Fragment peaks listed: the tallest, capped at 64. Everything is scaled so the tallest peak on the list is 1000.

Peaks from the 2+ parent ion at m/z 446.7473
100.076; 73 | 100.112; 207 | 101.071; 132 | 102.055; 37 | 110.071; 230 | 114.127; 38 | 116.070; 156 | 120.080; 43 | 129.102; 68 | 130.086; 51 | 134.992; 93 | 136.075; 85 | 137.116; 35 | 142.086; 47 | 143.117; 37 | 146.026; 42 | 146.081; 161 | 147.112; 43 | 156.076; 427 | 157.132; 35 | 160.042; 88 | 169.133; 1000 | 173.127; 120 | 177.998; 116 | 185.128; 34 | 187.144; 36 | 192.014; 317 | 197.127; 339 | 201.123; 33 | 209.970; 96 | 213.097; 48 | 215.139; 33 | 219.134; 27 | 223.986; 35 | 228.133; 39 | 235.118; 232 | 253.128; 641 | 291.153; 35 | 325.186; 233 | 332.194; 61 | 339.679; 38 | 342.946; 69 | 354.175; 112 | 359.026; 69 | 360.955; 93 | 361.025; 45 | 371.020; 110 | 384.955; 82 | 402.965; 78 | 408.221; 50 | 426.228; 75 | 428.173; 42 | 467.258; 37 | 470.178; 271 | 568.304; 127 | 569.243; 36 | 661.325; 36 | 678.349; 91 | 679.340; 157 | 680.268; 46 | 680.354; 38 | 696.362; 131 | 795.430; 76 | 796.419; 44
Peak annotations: 156.076 y1, 253.128 y2, 354.175 y3, 467.258 y4, 568.304 y5, 696.362 y6, 795.430 y7, 197.127 b2, 325.186 b3, 426.228 b4, 235.118 y2-H2O, 678.349 y6-H2O, 679.340 y6-NH3, 339.679 y6-H2O++, 408.221 b4-H2O, 169.133 a2, 187.144 TI-CO internal, 215.139 TI internal, 228.133 VQ internal, 101.071 imm. Q, 110.071 imm. H
Peptide matches:
  PVQTITPH - 99%
PTMs: none | Chemical formula: C40H65N11O12 | Mass error: -1.5 ppm | Share of listed intensity explained: 56% | Backbone bonds with an ion: 7 of 7 | Protein match: Syntaxin-binding protein 5 (STXBP5, Q5T5C0) | Protein positions: 272-279 | Species: Homo sapiens | Neutral mass: 891.480 Da | Order not shown by the fragments: none

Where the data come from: Sample origin: Homo sapiens. Recorded for this sample: material: cultured cells; method: SILAC triplex (light, medium, heavy), Q Exactive HCD DDA; mixed cell types: embryonic stem cells, embryonic stem cell-derived MSC, bone marrow-derived MSC; extract: cytosolic protein fraction; fraction: 10. The method of fragmentation was HCD.